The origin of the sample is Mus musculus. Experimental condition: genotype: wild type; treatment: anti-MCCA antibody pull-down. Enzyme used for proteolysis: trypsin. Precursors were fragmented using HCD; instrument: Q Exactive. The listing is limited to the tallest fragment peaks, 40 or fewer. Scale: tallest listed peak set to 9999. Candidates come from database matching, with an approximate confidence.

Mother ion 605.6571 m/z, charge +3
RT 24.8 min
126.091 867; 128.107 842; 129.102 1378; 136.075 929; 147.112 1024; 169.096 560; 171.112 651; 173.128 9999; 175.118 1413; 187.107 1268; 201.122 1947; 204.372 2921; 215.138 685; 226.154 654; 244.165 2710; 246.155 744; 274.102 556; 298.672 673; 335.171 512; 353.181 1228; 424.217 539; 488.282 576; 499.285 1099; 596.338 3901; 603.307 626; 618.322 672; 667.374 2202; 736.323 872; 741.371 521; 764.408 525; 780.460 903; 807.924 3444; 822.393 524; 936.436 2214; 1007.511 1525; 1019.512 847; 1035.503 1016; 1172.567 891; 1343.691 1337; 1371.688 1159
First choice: SISGEINVNVIAPPSAPK, carrying a sodium ion in place of a proton (+21.982 Da) at an undetermined site [strong]
Protein match: Titin (Ttn, A2ASS6) | Taxon: Mus musculus
Peaks accounted for: 129.102: y1-H2O, 147.112: y1, 169.096: internal AP, 173.128: a2, 201.122: b2, 226.154: y2-H2O, 244.165: y2, 298.672: y6(2+), 353.181: internal APPS, 488.282: y10-H2O(2+), 499.285: y5, 596.338: y6, 667.374: y7, 764.408: y15(2+), 780.460: y8, 807.924: y16(2+), 822.393: b8, 936.436: b9, 1007.511: a10, 1035.503: b10